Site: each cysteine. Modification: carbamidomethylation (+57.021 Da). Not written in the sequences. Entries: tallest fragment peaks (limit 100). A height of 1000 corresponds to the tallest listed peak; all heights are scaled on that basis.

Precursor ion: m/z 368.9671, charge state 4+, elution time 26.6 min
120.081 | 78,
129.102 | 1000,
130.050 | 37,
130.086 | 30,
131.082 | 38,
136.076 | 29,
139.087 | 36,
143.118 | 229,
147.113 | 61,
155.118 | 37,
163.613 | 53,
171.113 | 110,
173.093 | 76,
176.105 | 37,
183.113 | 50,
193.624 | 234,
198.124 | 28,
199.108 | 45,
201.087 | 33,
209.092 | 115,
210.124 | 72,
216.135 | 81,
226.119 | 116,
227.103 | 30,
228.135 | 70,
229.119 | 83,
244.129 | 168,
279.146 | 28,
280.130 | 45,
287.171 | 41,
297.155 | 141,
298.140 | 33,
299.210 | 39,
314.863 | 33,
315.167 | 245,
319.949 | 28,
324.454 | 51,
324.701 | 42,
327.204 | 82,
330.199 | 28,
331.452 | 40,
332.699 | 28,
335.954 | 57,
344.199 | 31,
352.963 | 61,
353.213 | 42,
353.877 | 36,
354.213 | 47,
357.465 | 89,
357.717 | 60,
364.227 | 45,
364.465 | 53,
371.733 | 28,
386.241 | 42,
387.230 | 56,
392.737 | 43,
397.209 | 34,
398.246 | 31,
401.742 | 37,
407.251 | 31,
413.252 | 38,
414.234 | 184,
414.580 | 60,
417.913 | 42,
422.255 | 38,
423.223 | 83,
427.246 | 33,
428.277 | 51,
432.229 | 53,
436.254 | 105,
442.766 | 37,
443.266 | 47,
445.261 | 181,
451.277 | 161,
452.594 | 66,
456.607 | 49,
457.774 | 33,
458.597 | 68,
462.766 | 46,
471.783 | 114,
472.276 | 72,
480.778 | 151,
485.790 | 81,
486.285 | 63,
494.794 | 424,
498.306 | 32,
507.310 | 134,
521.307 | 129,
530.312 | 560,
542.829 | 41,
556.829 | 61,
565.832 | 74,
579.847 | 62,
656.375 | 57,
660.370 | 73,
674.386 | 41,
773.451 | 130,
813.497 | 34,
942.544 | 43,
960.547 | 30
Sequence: DKAVASKIRKEEV, 99%
PTMs: none
Intensity explained: 39%
Cleavages seen: 8 of 12
Order taken from the database: D1-K2, R9-E12
Interpreted peaks: 199.11 is b(4)-NH3(2+) | 216.14 is a(2) | 226.12 is b(2)-H2O | 227.10 is b(2)-NH3 | 229.12 is y(2)-H2O | 244.13 is b(2) | 287.17 is a(3) | 297.16 is b(3)-H2O | 298.14 is b(3)-NH3 | 299.21 is internal KAV | 315.17 is b(3) | 330.20 is y(8)(3+) | 353.88 is y(9)(3+) | 354.21 is y(9)(3+)+i | 364.47 is precursor-H2O(4+) | 386.24 is a(4) | 387.23 is y(6)(2+) | 397.21 is b(4)-NH3 | 414.23 is b(4) | 442.77 is y(7)-NH3(2+) | 451.28 is y(7)(2+) | 452.59 is b(12)(3+) | 485.79 is y(8)-H2O(2+) | 486.29 is y(8)-NH3(2+) | 494.79 is y(8)(2+) | 521.31 is y(9)-H2O(2+) | 530.31 is y(9)(2+) | 579.85 is y(10)(2+) | 660.37 is y(5) | 773.45 is y(6)

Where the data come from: The sample derives from Trichoplusia ni. Sample conditions: strain: High Five cells; material: purified recombinant human UBR4/KCMF1/CALM1 complex with copurified insect proteins; extract: HisTrap affinity and size-exclusion purification. Proteolytic enzyme: Asp-N. Which instrument and fragmentation? Orbitrap Exploris 480 and HCD.